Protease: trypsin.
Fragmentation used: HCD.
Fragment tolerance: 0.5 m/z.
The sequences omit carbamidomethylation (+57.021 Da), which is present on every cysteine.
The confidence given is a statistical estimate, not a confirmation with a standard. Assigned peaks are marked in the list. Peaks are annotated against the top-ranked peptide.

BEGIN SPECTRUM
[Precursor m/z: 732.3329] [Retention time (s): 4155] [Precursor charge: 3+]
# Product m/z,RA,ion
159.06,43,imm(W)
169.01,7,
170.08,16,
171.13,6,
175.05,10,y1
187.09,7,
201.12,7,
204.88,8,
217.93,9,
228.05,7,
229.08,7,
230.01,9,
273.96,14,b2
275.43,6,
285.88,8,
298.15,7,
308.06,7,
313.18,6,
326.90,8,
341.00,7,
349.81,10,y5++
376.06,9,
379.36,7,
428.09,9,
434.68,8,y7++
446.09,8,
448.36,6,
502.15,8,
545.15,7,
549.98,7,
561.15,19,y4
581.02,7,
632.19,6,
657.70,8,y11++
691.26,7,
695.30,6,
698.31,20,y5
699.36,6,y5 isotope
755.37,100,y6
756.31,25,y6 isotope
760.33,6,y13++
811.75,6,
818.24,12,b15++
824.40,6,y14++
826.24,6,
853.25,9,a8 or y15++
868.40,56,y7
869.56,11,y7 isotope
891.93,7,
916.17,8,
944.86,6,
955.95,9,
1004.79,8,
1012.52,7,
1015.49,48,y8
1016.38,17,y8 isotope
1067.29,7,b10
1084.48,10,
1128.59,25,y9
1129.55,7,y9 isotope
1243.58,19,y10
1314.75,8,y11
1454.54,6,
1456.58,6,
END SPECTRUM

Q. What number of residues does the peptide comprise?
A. Number of residues: 19.

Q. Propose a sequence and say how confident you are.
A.
1. WSGCGEGM[Oxidation]ADIFIGHLCIR [99%]

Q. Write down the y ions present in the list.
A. y1, y4, y5, y6, y7, y8, y9, y10, y11, y13 and y14.

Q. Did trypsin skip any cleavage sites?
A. No.

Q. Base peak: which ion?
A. m/z 755.37: y6, the last 6 residues (GHLCIR), charge 1+.

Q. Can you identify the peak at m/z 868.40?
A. m/z 868.40 is identified as y7, representing the last 7 residues (IGHLCIR), charge 1+.